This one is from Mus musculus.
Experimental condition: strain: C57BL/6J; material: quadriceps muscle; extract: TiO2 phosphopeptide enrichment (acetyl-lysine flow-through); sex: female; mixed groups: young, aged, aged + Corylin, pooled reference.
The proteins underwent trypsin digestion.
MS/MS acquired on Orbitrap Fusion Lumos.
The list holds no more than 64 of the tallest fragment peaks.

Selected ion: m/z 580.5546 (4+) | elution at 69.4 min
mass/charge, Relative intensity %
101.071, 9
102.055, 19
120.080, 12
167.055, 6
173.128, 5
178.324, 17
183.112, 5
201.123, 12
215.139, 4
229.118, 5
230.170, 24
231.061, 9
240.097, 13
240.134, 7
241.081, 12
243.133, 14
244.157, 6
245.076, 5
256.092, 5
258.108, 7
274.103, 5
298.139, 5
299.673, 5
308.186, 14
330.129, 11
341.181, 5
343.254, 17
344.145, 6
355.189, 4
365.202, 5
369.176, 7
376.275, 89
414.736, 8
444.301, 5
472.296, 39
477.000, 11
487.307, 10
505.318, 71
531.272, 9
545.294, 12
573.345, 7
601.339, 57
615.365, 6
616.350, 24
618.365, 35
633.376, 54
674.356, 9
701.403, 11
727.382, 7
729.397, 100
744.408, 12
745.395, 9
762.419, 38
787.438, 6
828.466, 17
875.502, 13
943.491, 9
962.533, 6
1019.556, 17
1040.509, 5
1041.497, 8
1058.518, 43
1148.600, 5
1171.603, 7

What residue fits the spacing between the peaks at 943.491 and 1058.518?
Gap: 115.027 | Match: aspartate (D) | Residue mass: 115.027

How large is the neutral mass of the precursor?
The value is 2318.189 Da, the product of (m/z − 1.00728) and 4.

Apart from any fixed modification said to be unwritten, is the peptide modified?
Yes, it carries a TMT 6/10/11-plex tag on the N-terminus, deamidation on Q3 and a TMT 6/10/11-plex tag on K16.

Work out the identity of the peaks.
376.275 y1
505.318 y2
633.376 y3
762.419 y4
875.502 y5
962.533 y6
1019.556 y7
1148.600 y8
343.254 b1
472.296 b2
601.339 b3
729.397 b4
828.466 b5
943.491 b6
1058.518 b7
1171.603 b8
487.307 y2-H2O
244.157 y2-H2O^2
615.365 y3-H2O
616.350 y3-NH3
308.186 y3-H2O^2
744.408 y4-H2O
745.395 y4-NH3
1040.509 b7-H2O
1041.497 b7-NH3
444.301 a2
573.345 a3
701.403 a4
173.128 int. SL-CO
183.112 int. SL-H2O
201.123 int. SL
215.139 int. LE-CO
229.118 int. DL
231.061 int. DD
243.133 int. LE
256.092 int. EGS-H2O
258.108 int. Q[Deamidated]Q
274.103 int. EGS
330.129 int. VDD
344.145 int. DDL
101.071 imm(Q)
102.055 imm(E)
230.170 cleaved tag

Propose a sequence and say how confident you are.
[TMT6plex]-LEQ[Deamidated]QVDDLEGSLEQEK[TMT6plex] (98%)

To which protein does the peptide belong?
Myosin-2 (Myh2, G3UW82), residues 1034 to 1049 (other genes whose proteins hold it: 5).